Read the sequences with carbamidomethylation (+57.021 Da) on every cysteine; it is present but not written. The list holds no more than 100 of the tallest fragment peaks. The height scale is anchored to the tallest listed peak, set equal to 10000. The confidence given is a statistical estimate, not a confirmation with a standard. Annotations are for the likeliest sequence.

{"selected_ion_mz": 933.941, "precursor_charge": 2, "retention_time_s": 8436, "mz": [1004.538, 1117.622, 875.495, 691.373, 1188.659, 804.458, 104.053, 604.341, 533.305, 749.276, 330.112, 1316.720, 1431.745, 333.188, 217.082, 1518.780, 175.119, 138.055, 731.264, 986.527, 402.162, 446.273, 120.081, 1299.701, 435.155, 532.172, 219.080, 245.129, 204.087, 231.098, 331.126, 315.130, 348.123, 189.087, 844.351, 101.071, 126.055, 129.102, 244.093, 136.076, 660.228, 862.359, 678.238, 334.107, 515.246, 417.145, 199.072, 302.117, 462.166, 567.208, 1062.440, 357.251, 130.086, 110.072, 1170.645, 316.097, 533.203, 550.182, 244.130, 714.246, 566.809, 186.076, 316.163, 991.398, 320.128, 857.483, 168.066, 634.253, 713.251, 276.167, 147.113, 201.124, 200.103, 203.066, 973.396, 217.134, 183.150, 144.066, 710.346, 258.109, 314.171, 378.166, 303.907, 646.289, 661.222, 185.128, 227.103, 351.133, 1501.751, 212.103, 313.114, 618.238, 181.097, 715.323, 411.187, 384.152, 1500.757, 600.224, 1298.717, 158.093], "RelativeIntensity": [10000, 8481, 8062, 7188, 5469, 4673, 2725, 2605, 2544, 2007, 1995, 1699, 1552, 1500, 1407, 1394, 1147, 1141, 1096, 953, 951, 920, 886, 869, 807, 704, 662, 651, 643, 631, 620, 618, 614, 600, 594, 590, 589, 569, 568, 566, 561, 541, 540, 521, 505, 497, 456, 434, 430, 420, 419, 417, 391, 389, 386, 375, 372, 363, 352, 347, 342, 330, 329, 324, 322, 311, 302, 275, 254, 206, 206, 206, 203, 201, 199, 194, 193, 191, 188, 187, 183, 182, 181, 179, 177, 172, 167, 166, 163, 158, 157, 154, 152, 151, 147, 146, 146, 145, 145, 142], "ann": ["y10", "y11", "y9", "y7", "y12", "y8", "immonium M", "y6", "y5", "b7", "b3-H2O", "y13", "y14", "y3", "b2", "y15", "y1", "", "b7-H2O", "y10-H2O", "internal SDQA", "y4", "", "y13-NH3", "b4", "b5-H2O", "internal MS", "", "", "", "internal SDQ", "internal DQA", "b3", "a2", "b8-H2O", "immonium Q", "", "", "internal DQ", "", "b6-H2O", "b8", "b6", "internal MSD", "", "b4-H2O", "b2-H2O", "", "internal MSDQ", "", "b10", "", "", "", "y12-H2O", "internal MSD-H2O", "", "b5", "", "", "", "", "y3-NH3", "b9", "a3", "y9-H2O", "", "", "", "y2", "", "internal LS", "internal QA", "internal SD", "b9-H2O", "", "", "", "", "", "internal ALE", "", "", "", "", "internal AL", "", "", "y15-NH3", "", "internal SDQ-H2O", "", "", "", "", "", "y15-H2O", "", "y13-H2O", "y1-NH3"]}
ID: DTMSDQALEALSASLGTR with an M+1 precursor
Reliability: good
Modifications: none
Protein: Calpastatin (CAST, P20810)
Position in protein: 284-301
Measured neutral mass: 1865.867 Da (M+1 peak)
Order taken from the database: D1-T2

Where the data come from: This one is from Homo sapiens. Experimental condition: material: stimulated saliva; extract: LysC and trypsin digest; method: nano-LC C18 reversed phase, Q Exactive HF, top12 DDA HCD. The protease here was trypsin. The technique used to fragment the peptides was HCD.